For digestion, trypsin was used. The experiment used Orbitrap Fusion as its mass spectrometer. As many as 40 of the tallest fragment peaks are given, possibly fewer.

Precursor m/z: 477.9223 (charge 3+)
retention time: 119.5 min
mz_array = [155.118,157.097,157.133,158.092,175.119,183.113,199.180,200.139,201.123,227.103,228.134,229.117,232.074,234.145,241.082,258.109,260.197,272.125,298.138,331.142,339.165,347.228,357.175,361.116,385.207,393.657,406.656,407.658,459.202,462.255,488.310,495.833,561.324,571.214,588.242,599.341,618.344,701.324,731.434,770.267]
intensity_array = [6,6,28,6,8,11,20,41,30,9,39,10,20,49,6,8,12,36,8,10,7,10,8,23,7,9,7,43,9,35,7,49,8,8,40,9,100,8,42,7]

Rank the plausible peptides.
NLCQELLGVDISK, almost certain, 99%

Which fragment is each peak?
y2 = 234.145, y3 = 347.228, y4 = 462.255, y5 = 561.324, y6 = 618.344, y7 = 731.434, b2 = 228.134, b3 = 331.142, b4 = 459.202, b5 = 588.242, b6 = 701.324, b5-NH3 = 571.214, a2 = 200.139, internal GV = 157.097, internal IS-H2O = 183.113, internal IS = 201.123, internal DI = 229.117, internal CQ = 232.074, internal QE = 258.109, internal GVD = 272.125, internal CQE = 361.116, internal LGVD = 385.207

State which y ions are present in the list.
y2, y3, y4, y5, y6 and y7.

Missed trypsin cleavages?
Zero.

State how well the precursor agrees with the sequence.
A theoretical m/z of 477.9219 puts the error at +0.8 ppm.

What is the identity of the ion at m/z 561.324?
m/z 561.324 is due to y5, that is, the last 5 residues (VDISK), charge 1+.